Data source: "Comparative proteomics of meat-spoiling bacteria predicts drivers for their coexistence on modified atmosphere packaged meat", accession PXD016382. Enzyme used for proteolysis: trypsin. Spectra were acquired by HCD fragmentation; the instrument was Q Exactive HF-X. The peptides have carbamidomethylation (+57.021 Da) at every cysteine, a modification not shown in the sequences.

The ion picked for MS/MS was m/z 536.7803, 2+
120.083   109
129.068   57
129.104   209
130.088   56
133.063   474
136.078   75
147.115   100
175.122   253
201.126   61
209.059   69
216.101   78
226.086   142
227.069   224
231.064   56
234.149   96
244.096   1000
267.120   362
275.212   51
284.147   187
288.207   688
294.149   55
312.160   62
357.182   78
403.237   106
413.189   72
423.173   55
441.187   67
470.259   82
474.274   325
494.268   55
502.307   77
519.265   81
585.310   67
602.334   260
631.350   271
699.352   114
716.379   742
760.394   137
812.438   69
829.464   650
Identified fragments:
- 244.096: b2
- 716.379: y6
- 288.207: y2
- 829.464: y7
- 474.274: y4
- 602.334: y5
- 175.122: y1
- 227.069: b2-NH3
- 226.086: b2-H2O
- 699.352: y6-NH3
- 470.259: y8-H2O 2+
- 216.101: a2
- 357.182: b3
- 812.438: y7-NH3
- 585.310: y5-NH3
Suggested sequence: DQLNQGELR (prob. 99%)
Chemical formula: C43H73N15O17 | Theoretical neutral mass: 1071.5309 Da | Measured neutral mass: 1071.546 Da | Residues the ladder does not order: D1-Q2, G6-E7